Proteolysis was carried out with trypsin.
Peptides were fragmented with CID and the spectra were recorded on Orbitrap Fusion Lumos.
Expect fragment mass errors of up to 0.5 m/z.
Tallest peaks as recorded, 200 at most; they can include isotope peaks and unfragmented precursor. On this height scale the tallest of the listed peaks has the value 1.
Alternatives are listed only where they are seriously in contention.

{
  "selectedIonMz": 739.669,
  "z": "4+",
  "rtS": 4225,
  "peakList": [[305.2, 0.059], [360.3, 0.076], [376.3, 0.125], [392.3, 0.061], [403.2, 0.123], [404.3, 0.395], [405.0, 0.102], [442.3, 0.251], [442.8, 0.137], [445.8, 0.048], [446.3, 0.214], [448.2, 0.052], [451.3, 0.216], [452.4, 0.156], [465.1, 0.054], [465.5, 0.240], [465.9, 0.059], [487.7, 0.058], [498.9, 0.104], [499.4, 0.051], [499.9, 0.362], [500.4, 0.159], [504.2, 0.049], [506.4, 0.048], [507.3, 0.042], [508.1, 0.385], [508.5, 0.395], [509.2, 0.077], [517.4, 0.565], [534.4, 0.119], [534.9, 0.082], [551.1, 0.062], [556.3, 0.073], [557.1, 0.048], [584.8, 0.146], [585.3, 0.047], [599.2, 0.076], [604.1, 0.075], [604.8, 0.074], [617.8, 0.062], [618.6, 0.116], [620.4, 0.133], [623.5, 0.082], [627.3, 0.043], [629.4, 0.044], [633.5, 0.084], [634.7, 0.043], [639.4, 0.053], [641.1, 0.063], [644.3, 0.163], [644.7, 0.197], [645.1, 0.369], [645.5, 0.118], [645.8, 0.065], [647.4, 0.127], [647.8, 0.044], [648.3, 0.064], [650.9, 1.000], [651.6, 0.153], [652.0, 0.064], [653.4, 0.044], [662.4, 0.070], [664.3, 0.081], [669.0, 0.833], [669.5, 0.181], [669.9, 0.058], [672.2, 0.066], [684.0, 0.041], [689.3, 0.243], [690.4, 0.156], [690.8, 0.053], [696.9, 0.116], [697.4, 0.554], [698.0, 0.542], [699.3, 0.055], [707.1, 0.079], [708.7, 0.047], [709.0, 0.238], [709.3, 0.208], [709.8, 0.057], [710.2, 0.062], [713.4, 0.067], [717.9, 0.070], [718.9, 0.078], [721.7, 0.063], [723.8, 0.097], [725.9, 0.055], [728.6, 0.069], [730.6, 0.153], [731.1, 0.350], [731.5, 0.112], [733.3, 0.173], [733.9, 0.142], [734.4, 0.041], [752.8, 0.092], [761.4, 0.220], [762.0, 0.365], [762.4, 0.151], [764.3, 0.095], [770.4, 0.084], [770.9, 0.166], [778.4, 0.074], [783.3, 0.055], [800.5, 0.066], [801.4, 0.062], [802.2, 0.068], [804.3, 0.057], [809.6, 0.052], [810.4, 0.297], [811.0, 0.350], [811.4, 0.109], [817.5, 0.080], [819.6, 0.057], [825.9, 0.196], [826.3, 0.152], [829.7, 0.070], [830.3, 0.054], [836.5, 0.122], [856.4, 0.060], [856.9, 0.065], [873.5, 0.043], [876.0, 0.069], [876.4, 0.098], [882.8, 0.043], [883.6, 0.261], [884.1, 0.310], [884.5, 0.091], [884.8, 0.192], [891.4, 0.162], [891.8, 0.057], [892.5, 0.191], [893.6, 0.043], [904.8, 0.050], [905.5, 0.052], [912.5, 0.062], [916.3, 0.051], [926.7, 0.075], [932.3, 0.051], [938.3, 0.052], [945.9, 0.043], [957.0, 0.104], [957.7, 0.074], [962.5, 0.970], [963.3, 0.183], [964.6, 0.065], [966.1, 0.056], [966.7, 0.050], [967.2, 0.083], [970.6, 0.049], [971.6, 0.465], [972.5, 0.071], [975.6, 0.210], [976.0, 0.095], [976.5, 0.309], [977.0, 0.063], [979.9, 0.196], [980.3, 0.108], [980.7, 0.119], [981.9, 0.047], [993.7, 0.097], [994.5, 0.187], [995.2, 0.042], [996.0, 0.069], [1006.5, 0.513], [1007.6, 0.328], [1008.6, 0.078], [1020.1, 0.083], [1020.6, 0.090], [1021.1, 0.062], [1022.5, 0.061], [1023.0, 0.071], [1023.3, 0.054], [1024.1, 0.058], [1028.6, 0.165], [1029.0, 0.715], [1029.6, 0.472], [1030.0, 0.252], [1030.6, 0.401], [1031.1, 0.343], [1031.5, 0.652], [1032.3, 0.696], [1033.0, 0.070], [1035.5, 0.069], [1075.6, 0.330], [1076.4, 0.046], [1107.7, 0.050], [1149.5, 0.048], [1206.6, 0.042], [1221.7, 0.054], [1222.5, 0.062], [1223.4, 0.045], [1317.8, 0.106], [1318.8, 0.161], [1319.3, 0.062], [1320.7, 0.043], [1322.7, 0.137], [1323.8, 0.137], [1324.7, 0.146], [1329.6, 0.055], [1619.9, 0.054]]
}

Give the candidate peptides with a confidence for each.
(+304.21)-VVGSPFDPTTEQGPQIDK(+304.21)K(+304.21) [0.99]

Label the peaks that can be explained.
a1 at 376.3, b1 at 404.3, y2++ at 442.3, y1 at 451.3, y3++ at 499.9, y11+++ at 618.6, y5++ at 620.4, b4 at 647.4, y12+++ at 650.9, y6++ at 669.0, y13+++ at 689.3, y7++ at 697.4, b11-H2O++ at 709.0, y8++ at 761.4, b13++ at 810.4, y9++ at 825.9, y10++ at 876.4, y2 at 883.6, b6 at 891.4, y12++ at 975.6, b7 at 1006.5, b7 13C at 1007.6, y6-H2O at 1318.8, b13 at 1619.9

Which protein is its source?
Retinal dehydrogenase 2 (ALDH1A2, O94788), residues 348 to 366.

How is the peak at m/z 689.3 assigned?
The peak at m/z 689.3 is y13+++: the last 13 residues (DPTTEQGPQIDKK), charge 3+.

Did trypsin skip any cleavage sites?
1, after K18.